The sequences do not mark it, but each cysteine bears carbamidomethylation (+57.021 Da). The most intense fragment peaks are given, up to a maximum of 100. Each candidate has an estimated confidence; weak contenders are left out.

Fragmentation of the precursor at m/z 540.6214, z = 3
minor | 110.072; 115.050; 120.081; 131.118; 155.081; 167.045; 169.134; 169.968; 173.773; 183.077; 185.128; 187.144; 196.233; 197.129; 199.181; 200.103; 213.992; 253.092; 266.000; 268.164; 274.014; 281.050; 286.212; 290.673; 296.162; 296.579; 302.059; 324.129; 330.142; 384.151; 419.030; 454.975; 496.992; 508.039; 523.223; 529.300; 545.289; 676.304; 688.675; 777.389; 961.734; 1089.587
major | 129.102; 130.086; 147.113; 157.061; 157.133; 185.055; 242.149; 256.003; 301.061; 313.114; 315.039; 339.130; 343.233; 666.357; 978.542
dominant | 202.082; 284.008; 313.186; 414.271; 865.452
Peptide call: SNQAIQIAQHDAPVK, very high, 99%
Monoisotopic mass: 1618.8427 Da | Matched intensity: 60% | Backbone bonds with an ion: 9 of 14 | Source protein: mRNA export factor RAE1 (RAE1, P78406) | Protein's organism: Homo sapiens | Precursor neutral mass: 1618.842 Da | Order not fixed by the main ion series: S1-N2, A4-Q6, A8-Q9, P13-V14
Peak assignments:
147.113	y1 +K
343.233	y3 +PV
414.271	y4 +A
529.300	y5 +D
666.357	y6 +H
865.452	y8 +AQ
978.542	y9 +I
202.082	b2 +SN
330.142	b3 +Q
129.102	y1-H2O
130.086	y1-NH3
777.389	y7-NH3
545.289	y10-NH3²⁺
185.055	b2-NH3
313.114	b3-NH3
384.151	b4-NH3
157.133	internal AI-CO
169.134	internal PV-CO
185.128	internal AI
197.129	internal PV
200.103	internal QA
242.149	internal IQ
253.092	internal HD
268.164	internal APV
313.186	internal QAI
324.129	internal HDA
110.072	Imm-H

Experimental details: Taxonomy: Homo sapiens. Note that fragmentation was by HCD.